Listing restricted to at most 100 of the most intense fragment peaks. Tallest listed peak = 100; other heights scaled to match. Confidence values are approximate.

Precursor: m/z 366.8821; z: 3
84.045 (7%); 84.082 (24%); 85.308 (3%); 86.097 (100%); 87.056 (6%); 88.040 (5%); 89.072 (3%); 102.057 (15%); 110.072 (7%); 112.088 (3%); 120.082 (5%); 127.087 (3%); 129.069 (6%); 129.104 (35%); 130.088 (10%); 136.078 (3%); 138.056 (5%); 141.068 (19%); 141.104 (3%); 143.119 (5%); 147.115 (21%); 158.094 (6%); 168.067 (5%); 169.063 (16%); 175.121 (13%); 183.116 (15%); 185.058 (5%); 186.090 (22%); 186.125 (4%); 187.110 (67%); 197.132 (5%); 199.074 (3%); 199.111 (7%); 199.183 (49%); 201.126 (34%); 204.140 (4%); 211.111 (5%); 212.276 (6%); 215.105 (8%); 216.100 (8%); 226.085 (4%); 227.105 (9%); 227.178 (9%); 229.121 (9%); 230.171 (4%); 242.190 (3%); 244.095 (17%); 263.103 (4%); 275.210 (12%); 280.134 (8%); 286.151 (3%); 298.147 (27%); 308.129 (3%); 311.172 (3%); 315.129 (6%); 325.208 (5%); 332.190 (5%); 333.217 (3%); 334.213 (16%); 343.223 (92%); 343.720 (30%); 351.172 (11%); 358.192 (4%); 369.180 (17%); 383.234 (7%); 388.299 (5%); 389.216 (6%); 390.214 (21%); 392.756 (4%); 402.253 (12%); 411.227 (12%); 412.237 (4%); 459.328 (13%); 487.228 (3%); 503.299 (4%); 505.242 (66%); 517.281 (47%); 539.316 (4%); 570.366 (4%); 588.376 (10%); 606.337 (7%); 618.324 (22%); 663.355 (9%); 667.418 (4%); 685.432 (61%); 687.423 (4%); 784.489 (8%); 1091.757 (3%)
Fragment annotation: 84.045 = imm. E-H2O; 84.082 = imm. K-NH3; 86.097 = imm. L/I; 88.040 = a1; 102.057 = imm. E; 129.104 = y1-H2O; 130.088 = y1-NH3; 147.115 = y1; 201.126 = a2; 211.111 = b2-H2O; 229.121 = b2; 230.171 = y4++; 242.190 = y2-H2O; 334.213 = y6-H2O++; 343.223 = y6++; 388.299 = y3; 459.328 = y4; 570.366 = y5-H2O; 588.376 = y5; 667.418 = y6-H2O; 685.432 = y6
Proposed sequence: DLQGPEAKIK
Assignment confidence: secure, 99%
PTMs: none
Chemical formula: C48H83N13O16
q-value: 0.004
Source protein: Neuroblast differentiation-associated protein AHNAK (AHNAK, Q09666)
Location: 5223-5232
Organism: Homo sapiens
Measured neutral mass: 1097.624 Da
Order not fixed by the main ion series: D1-L2, Q3-G4, K8-I9

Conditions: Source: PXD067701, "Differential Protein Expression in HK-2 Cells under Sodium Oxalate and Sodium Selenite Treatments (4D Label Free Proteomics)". In terms of species, the sample is from Homo sapiens. Sample conditions: strain: HK-2; material: cells; treatment: sodium oxalate. The enzyme used for digestion was trypsin. The peptide ions were fragmented by HCD; the mass spectrometer was Q Exactive.